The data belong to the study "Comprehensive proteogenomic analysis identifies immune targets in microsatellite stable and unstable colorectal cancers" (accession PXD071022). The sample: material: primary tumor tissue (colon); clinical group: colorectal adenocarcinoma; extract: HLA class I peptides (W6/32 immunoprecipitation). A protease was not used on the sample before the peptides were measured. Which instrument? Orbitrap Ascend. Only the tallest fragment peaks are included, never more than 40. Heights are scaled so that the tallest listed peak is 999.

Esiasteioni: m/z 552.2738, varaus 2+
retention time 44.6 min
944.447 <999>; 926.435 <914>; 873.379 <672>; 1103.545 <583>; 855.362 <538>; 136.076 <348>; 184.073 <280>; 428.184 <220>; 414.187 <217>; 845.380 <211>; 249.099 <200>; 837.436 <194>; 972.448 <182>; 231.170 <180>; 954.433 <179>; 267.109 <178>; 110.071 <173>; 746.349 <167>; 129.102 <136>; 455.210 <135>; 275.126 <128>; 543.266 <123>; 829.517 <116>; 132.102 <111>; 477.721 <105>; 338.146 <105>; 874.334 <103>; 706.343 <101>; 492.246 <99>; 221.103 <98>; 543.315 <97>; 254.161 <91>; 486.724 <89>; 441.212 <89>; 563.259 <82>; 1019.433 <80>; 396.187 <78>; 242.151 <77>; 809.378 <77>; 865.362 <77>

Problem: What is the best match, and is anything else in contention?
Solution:
1) EHAKDEYVL | 99%

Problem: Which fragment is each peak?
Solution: 944.447 is a8 | 873.379 is b7 | 1103.545 is parent | 855.362 is b7-H2O | 136.076 is imm. Y | 428.184 is b7-H2O²⁺ | 845.380 is a7 | 249.099 is b2-H2O | 837.436 is y7 | 972.448 is b8 | 231.170 is y2 | 954.433 is b8-H2O | 267.109 is b2 | 110.071 is imm. H | 543.266 is parent-H2O²⁺ | 132.102 is y1 | 477.721 is b8-H2O²⁺ | 338.146 is b3 | 486.724 is b8²⁺ | 563.259 is b5-H2O

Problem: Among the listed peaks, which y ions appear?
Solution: y1, y2 and y7.

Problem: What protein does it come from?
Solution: Junctional adhesion molecule-like (JAML, Q86YT9), residues 63 to 71.

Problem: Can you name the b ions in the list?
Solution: b2, b3, b7 and b8.